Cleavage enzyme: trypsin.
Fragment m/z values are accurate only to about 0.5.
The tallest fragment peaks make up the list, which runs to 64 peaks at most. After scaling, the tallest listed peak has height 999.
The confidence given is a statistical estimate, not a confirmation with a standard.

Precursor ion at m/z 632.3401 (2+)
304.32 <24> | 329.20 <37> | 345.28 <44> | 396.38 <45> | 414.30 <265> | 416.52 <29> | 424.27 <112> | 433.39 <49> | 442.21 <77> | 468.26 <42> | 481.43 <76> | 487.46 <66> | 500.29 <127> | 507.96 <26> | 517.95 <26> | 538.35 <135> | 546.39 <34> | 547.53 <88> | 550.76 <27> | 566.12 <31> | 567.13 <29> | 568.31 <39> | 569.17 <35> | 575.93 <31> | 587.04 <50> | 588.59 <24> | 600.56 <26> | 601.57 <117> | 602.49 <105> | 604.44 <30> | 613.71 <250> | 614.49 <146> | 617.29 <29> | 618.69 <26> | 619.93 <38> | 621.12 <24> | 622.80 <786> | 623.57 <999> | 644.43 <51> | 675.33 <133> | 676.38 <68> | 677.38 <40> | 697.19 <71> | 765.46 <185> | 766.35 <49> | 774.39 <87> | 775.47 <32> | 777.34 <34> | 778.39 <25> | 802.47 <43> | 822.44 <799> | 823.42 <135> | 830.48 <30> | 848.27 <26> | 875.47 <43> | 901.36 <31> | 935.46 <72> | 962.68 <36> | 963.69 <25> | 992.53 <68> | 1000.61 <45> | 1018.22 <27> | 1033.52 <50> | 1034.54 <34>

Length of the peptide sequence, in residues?
The peptide is 13 residues long.

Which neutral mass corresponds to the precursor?
1262.666 Da. Working: subtract the proton mass 1.00728 from the m/z, then multiply by 2.

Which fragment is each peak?
b4+ 329.20
y3+ 345.28
a5+ 414.30
b5-H2O+ 424.27
b5+ 442.21
b6-H2O+ 481.43
y5+ 487.46
y11-H2O++ 538.35
y11++ 547.53
precursor-H2O++ 623.57
b7-H2O+ 644.43
y7+ 765.46
y7+ iso1 766.35
b8+ 777.34
y8+ 822.44
y8+ iso1 823.42
b9-H2O+ 830.48
y9+ 935.46
y10+ 992.53
b11-H2O+ 1000.61

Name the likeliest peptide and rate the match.
IGTGIGYDAAVAR
Est. probability: 99%

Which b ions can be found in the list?
b4, b5 and b8.

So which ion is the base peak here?
m/z 623.57 is assigned as precursor-H2O++, that is, the whole peptide after loss of water.